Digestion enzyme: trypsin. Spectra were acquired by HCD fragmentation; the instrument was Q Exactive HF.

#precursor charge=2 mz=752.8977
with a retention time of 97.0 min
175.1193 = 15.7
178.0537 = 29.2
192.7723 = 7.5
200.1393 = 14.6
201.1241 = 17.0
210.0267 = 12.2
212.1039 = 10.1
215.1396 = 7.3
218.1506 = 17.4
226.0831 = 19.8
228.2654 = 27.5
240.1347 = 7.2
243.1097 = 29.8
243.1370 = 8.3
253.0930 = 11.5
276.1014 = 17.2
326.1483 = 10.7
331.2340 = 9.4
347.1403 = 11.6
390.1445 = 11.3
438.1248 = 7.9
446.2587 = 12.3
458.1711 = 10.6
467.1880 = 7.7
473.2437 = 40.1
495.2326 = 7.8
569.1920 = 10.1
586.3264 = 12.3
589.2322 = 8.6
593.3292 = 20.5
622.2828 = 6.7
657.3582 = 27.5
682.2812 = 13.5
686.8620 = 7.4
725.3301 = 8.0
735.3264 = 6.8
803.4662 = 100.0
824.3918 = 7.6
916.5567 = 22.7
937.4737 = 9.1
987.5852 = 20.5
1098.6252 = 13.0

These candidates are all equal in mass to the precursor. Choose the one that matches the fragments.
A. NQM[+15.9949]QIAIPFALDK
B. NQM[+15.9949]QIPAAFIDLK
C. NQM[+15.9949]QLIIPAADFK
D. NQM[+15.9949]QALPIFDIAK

D, i.e. NQM[+15.9949]QALPIFDIAK.

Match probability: 99%
Fragment assignments: {"218.1506": "y2", "331.2340": "y3", "446.2587": "y4", "593.3292": "y5", "803.4662": "y7", "916.5567": "y8", "987.5852": "y9", "243.1097": "b2", "390.1445": "b3", "589.2322": "b5", "200.1393": "y2-H2O", "201.1241": "y2-NH3", "1098.6252": "y10-NH3", "686.8620": "y12-H2O++", "226.0831": "b2-NH3", "326.1483": "b3-CH4SO", "276.1014": "internal QM[+15.9949]", "347.1403": "internal M[+15.9949]QA", "586.3264": "internal PIFDI", "657.3582": "internal PIFDIA"}